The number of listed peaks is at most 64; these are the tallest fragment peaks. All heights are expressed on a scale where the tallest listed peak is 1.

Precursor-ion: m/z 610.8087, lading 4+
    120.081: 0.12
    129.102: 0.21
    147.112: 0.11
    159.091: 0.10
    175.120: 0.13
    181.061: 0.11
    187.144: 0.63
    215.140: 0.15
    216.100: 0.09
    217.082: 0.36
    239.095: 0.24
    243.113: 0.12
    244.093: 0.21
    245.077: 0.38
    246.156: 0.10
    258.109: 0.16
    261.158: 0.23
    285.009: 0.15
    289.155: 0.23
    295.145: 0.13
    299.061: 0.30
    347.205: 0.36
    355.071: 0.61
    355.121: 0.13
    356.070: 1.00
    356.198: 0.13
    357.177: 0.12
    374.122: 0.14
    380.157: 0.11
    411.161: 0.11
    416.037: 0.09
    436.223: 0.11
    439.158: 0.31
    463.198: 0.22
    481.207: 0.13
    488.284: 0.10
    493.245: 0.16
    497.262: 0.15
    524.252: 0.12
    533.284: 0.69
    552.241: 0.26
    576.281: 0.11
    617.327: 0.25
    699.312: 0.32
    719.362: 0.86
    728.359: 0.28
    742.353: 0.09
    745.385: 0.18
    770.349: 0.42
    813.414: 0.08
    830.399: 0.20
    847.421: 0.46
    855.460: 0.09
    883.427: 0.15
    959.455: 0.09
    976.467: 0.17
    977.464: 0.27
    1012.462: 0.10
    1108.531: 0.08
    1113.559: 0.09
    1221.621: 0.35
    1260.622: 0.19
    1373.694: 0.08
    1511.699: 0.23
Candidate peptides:
- ADDHIFALENKQEALQENLNK - 99%
Mods: none
Formula: C105H166N30O37
Calculated mass: 2439.2030 Da
Explained intensity: 26%
Cleavages seen: 12 of 20
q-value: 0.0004
Protein: Probable prefoldin subunit 6 (LOC113505957, A0A7E5WVT9)
Position in protein: 90-110
Fragment ions: y1+ 147.112; y2+ 261.158; y4+ 488.284; y5+ 617.327; y6+ 745.385; b4+ 439.158; b5+ 552.241; b6+ 699.312; b7+ 770.349; b8+ 883.427; b9+ 1012.462; b13+ 1511.699; y1-H2O+ 129.102; y6-NH3+ 728.359; a4+ 411.161; a7+ 742.353; internal-LEN 357.177; internal-DDHI 481.207; imm. F 120.081

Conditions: The study covers Spodoptera frugiperda and Trichoplusia ni. Conditions of this sample: strain: High Five; material: cells; extract: tryptic peptides, high pH reversed-phase prefractionated; method: MaxQuant Andromeda peak list, HCD FTMS. Proteolytic enzyme: trypsin. These are deconvoluted peaks, so an ion of higher charge, the precursor included, can appear at its 1+ m/z.